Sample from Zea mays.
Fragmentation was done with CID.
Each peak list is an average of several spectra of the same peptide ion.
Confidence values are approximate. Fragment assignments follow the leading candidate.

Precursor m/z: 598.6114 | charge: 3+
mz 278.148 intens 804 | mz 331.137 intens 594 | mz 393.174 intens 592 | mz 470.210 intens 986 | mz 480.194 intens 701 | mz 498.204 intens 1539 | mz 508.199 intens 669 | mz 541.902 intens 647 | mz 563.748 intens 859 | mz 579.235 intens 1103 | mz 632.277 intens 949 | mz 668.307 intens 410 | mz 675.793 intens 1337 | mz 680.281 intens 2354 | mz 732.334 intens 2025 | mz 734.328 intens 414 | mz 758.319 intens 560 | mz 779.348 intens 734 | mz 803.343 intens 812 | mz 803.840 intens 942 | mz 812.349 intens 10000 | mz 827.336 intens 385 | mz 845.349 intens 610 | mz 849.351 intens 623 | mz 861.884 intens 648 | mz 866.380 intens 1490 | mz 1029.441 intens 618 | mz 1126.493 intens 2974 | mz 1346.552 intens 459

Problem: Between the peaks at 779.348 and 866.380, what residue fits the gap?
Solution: The observed gap, 87.032, agrees with the residue mass of serine (S), 87.032.

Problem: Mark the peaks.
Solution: 278.15 y2 +MK; 393.17 y3 +D; 508.20 y4 +D; 579.24 y5 +A; 680.28 y6 +T; 779.35 y7 +V; 866.38 y8 +S; 1029.44 y9 +Y; 1126.49 y10 +P; 563.75 y10^2; 632.28 y11^2 +H; 675.79 y12^2 +S; 732.33 y13^2 +L; 812.35 y14^2 +C[Carbamidomethyl]; 541.90 y14^3; 861.88 y15^2 +V; 331.14 b3 +AVC[Carbamidomethyl]; 668.31 b6 +LSH; 849.35 y8-NH3; 803.34 y14-H2O^2; 803.84 y14-NH3^2; 498.20 internal C[Carbamidomethyl]LSH

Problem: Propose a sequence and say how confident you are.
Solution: AVC[Carbamidomethyl]LSHPYSVTADDMK
ID confidence: firm, 99%